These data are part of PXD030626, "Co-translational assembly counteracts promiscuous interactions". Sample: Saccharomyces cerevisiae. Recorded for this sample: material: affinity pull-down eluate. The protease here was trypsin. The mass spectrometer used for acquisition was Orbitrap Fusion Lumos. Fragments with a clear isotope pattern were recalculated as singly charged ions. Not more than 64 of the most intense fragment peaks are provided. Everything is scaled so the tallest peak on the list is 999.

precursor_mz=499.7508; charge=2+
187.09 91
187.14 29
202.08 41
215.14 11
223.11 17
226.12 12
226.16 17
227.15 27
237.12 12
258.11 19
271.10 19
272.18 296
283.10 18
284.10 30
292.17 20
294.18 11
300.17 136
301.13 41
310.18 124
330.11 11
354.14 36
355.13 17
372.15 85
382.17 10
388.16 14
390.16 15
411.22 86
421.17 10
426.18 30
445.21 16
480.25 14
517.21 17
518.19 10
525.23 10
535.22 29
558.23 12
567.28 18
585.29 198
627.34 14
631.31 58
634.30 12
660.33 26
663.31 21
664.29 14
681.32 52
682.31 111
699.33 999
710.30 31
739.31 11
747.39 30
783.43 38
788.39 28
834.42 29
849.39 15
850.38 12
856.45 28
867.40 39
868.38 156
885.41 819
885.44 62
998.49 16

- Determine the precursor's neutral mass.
  Neutral mass: 997.487 Da; formula: (m/z − 1.00728) × 2.

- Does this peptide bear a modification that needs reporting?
  No, none.

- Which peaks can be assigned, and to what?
  y(2)+: 310.18
y(3)+: 411.22
y(5)+: 585.29
y(6)+: 699.33
y(7)+: 885.41
b(2)+: 300.17
y(2)-H2O+: 292.17
y(4)-H2O+: 480.25
y(5)-H2O+: 567.28
y(6)-H2O+: 681.32
y(6)-NH3+: 682.31
y(7)-H2O+: 867.40
y(7)-NH3+: 868.38
a(2)+: 272.18
precursor+: 998.49
internal NS: 202.08
internal WN: 301.13
internal WNS: 388.16
internal NSST: 390.16

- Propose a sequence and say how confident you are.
  IWNSSTYK
Reliability: almost certain, 99%
Competing matches: none close

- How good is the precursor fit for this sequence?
  By calculation the m/z is 499.7507, which means an error of +0.2 ppm.

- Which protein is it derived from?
  Coatomer subunit beta' (SEC27, P41811), residues 254 to 261.